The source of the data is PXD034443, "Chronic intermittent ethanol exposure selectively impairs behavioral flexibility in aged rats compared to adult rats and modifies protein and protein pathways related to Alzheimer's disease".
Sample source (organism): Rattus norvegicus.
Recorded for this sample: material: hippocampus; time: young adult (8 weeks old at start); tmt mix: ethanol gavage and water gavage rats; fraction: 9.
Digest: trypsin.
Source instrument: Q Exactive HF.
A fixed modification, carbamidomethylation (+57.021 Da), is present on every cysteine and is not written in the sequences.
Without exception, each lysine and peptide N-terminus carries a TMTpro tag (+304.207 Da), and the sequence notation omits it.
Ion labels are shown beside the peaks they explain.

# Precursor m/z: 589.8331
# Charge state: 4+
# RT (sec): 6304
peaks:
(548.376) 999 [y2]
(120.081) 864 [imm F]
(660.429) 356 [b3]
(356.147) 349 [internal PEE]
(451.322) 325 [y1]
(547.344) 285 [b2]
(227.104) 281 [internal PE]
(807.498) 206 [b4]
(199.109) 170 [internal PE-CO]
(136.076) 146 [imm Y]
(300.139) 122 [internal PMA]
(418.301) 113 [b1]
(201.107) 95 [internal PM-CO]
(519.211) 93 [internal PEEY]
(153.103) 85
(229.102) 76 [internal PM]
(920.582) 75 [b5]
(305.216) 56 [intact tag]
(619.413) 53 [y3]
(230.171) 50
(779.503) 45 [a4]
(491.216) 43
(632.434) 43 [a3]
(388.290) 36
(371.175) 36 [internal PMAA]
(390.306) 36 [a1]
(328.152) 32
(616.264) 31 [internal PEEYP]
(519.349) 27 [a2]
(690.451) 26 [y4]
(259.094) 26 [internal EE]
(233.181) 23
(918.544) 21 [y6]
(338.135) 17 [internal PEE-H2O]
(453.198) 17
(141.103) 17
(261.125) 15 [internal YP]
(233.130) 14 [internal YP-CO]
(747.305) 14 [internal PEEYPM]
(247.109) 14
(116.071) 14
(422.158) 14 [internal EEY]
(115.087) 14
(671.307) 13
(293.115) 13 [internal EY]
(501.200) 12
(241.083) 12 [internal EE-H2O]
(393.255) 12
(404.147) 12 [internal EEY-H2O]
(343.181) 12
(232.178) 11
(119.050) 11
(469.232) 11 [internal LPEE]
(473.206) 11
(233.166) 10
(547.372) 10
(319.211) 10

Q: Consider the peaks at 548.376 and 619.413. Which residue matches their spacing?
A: Measured gap 71.037 versus residue mass 71.037: a match to alanine (A).

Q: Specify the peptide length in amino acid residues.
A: 15 residues.

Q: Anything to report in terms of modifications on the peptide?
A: Nope.

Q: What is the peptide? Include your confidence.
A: LELFLPEEYPMAAPK, near certain, 99%

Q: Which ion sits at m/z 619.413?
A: Ion y3 is the peak at m/z 619.413: the last 3 residues (APK), charge 1+.

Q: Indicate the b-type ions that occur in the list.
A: b1, b2, b3, b4 and b5.

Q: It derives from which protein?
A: Ubiquitin-conjugating enzyme E2 N (Ube2n, Q9EQX9), residues 54 to 68 (not unique: other genes encoding it, 1).

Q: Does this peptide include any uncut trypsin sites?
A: None.